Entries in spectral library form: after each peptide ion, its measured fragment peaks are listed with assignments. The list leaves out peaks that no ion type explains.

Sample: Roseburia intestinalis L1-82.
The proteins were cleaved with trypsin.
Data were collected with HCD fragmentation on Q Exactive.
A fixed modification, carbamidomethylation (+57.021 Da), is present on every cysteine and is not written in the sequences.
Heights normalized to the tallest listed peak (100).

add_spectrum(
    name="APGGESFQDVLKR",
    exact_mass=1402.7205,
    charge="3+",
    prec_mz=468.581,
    peak_list=[(120.081, 100, "imm F"), (175.119, 59, "y1"), (445.236, 52, "y12 3+ M+1"), (630.393, 50, "y5"), (444.901, 45, "y12 3+"), (141.102, 40, "a2"), (416.298, 34, "y3"), (618.323, 33, "y11 2+"), (515.367, 23, "y4"), (102.055, 21, "imm E"), (758.452, 21, "y6"), (101.071, 20, "imm Q"), (169.097, 18, "b2"), (428.176, 17, "int PGGES"), (244.093, 17, "int GGE"), (341.145, 17, "int PGGE"), (303.213, 16, "y2"), (741.427, 13, "y6-NH3")]
)
Probability correct: 99%

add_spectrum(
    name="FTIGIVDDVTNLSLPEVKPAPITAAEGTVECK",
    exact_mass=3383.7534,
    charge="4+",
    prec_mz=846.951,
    peak_list=[(693.323, 100, "y6"), (326.171, 86, "int PEV"), (1443.715, 81, "y14"), (307.143, 80, "y2"), (948.990, 71, "y18 2+"), (822.366, 65, "y7"), (893.400, 54, "y8"), (454.266, 48, "int PEVK"), (436.186, 47, "y3"), (249.123, 36, "b2"), (532.314, 34, "b5"), (419.229, 33, "b4"), (629.304, 31, "y12-H2O 2+"), (418.177, 31, "y3-H2O"), (514.303, 31, "b5-H2O"), (622.356, 30, "int PEVKPA"), (1275.624, 29, "y12"), (964.440, 27, "y9"), (535.255, 26, "y4"), (1065.484, 25, "y10"), (330.129, 22, "int VDD"), (344.197, 20, "b3-H2O"), (1357.703, 20, "b13-H2O"), (861.435, 20, "b8"), (804.353, 19, "y7-H2O"), (1175.593, 19, "b11")]
)
Probability correct: 99%

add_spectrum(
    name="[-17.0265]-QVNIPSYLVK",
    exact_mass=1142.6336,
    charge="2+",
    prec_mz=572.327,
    peak_list=[(86.097, 100, "imm L/I"), (325.150, 74, "b3"), (706.412, 57, "y6"), (183.113, 39, "a2"), (211.107, 30, "b2"), (348.155, 26, "int PSY"), (461.239, 25, "int IPSY"), (87.056, 23, "imm N"), (129.102, 16, "y1-H2O"), (136.075, 12, "imm Y"), (147.113, 12, "y1"), (84.081, 11, "imm K-NH3"), (330.144, 11, "int PSY-H2O"), (560.307, 9, "int PSYLV"), (185.092, 8, "int PS"), (84.045, 8, "a1"), (130.086, 7, "y1-NH3"), (246.181, 6, "y2"), (359.265, 6, "y3"), (297.155, 4, "a3"), (609.360, 4, "y5"), (353.710, 3, "y6 2+"), (277.154, 3, "int YL"), (522.328, 3, "y4"), (167.081, 3, "int PS-H2O"), (157.097, 3, "int PS-CO")]
)
Probability correct: 99%

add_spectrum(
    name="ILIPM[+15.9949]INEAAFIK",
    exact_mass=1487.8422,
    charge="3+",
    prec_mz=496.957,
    peak_list=[(199.180, 100, "a2"), (245.095, 98, "int PM[+15.9949]"), (227.175, 85, "b2"), (120.081, 47, "imm F"), (147.113, 43, "y1"), (260.196, 30, "y2"), (575.301, 29, "y10 2+"), (358.179, 23, "int IPM[+15.9949]"), (792.423, 22, "y7"), (549.339, 22, "y5"), (129.102, 22, "y1-H2O"), (478.302, 21, "y4"), (130.086, 21, "y1-NH3"), (407.264, 20, "y3"), (678.380, 18, "y6"), (437.311, 17, "b4"), (543.302, 17, "y10-CH4SO 2+"), (905.507, 15, "y8"), (340.259, 14, "b3"), (290.149, 12, "int AAF"), (324.228, 11, "int LIP"), (386.166, 10, "int NEAA"), (472.222, 10, "int PM[+15.9949]IN"), (584.346, 9, "b5"), (244.092, 9, "int NE"), (315.129, 9, "int NEA"), (471.263, 9, "int LIPM[+15.9949]"), (219.112, 8, "int AF"), (272.124, 8, "int EAA"), (601.262, 7, "int PM[+15.9949]INE"), (566.789, 7, "y10-NH3 2+")]
)
Probability correct: 99%

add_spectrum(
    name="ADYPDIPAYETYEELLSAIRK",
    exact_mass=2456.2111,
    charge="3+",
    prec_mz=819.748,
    peak_list=[(892.468, 100, "y15 2+ M+1"), (891.967, 76, "y15 2+"), (574.367, 46, "y5"), (326.171, 44, "int PDI"), (1783.930, 34, "y15 M+1"), (1322.732, 32, "y11"), (687.451, 31, "y6"), (461.203, 28, "int PAYE"), (1221.685, 27, "y10"), (1058.621, 26, "y9"), (1782.927, 26, "y15"), (332.160, 25, "int PAY"), (376.150, 25, "int DYP"), (1451.774, 23, "y12"), (929.577, 21, "y8"), (800.534, 18, "y7"), (187.071, 18, "b2"), (487.336, 15, "y4"), (1615.839, 15, "y13 M+1"), (1614.838, 14, "y13"), (948.508, 13, "y16 2+"), (350.134, 12, "b3"), (303.214, 12, "y2")]
)
Probability correct: 99%

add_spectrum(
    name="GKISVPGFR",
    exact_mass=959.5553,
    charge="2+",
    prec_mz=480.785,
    peak_list=[(86.097, 100, "imm L/I"), (72.081, 79, "imm V"), (186.124, 79, "b2"), (120.081, 74, "imm F"), (84.081, 62, "imm K-NH3"), (662.361, 47, "y6"), (476.261, 34, "y4"), (775.445, 33, "y7"), (70.066, 28, "imm P"), (175.119, 21, "y1"), (299.207, 14, "b3"), (459.235, 13, "y4-NH3"), (169.097, 11, "b2-NH3"), (281.197, 11, "b3-H2O"), (575.328, 9, "y5"), (159.113, 6, "int SV-CO"), (201.123, 6, "int IS"), (187.108, 6, "int SV")]
)
Probability correct: 99%